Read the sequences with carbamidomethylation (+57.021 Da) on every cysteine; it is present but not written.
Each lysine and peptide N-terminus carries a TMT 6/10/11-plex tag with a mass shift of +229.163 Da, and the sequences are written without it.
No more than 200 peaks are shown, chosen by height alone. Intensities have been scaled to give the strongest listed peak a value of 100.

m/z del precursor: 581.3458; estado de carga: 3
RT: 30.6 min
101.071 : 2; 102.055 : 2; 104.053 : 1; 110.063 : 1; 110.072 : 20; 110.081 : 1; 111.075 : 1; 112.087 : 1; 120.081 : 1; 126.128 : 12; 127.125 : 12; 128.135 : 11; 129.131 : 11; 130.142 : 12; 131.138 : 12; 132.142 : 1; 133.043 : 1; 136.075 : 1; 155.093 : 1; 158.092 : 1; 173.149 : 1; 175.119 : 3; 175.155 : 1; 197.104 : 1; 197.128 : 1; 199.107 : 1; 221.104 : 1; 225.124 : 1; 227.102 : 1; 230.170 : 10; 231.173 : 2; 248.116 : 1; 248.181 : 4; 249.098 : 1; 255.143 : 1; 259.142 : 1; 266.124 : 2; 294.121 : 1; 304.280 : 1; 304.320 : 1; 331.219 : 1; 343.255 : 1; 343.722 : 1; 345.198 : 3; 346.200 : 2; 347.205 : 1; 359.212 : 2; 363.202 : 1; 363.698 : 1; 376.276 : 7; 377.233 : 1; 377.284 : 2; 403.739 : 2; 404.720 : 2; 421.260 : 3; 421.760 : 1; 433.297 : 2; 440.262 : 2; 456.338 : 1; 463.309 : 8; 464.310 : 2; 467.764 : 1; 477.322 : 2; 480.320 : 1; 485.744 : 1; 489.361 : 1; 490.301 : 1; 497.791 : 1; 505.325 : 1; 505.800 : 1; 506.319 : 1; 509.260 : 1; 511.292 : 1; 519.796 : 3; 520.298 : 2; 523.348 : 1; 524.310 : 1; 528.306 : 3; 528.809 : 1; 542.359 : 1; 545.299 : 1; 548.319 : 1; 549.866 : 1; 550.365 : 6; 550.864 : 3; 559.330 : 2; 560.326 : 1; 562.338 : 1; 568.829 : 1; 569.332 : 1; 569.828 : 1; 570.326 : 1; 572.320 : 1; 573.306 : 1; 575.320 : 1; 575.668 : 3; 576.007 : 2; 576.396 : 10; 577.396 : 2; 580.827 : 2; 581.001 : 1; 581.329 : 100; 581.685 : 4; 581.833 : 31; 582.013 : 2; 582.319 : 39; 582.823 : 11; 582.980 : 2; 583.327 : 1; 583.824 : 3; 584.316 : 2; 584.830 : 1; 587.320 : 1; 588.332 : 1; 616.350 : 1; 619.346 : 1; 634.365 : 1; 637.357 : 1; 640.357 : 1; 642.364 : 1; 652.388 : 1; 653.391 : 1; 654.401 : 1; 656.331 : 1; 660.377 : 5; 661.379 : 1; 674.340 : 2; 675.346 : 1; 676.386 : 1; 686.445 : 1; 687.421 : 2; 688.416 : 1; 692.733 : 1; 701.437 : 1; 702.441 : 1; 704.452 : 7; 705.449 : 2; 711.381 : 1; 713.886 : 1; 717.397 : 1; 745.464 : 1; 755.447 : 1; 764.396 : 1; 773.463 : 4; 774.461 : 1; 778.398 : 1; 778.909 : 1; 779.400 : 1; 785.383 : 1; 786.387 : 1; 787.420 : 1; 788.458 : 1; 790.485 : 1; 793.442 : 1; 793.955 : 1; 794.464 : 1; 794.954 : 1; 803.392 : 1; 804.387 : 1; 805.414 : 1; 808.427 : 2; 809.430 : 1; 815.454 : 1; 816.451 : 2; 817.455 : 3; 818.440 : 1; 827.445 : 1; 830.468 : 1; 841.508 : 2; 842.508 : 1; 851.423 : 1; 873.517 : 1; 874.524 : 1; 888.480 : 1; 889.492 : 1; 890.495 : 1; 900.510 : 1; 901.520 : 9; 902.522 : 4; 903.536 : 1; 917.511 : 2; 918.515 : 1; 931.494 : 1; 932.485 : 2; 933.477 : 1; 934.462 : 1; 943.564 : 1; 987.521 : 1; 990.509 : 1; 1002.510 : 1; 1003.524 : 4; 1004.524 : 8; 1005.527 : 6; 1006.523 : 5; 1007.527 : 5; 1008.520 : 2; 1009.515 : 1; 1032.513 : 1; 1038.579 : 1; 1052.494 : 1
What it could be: {"TVETLQHQLSK": "almost certain, 99%"}
Calculated monoisotopic mass: 1741.0140 Da
Precursor error: +0.9 ppm
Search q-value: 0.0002
Source protein: GRIP and coiled-coil domain-containing protein 2 (Gcc2, D3ZZL9)
Residues: 1448-1458
Species: Rattus norvegicus
Observed mass: 1741.016 Da
Assignments:
101.071,imm. Q
102.055,imm. E
110.072,imm. H
111.075,imm. H+i
126.128,tag reporter
127.125,tag reporter
128.135,tag reporter
129.131,tag reporter
130.142,tag reporter
131.138,tag reporter
132.142,tag reporter+i
230.170,intact tag
231.173,intact tag+i
266.124,int QH
331.219,b1
343.722,y4-H2O(2+)
376.276,y1
421.260,y5(2+)
421.760,y5(2+)+i
463.309,y2
464.310,y2+i
519.796,b7(2+)
520.298,b7(2+)+i
559.330,b3
575.668,precursor-NH3(3+)
576.007,precursor-NH3(3+)+i
576.396,y3
577.396,y3+i
642.364,b4-H2O
660.377,b4
661.379,b4+i
686.445,y4-H2O
687.421,y4-NH3
704.452,y4
705.449,y4+i
745.464,a5
755.447,b5-H2O
773.463,b5
774.461,b5+i
841.508,y5
842.508,y5+i
901.520,b6
902.522,b6+i
1038.579,b7

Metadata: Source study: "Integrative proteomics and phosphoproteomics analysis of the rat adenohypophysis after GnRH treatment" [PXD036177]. Species sampled: Rattus norvegicus. Recorded for this sample: material: adenohypophysis; multiplexed conditions: negative control and GnRH (gonadorelin) treated. Cleaved with trypsin. The instrument in this experiment was Q Exactive HF; ions were fragmented by HCD.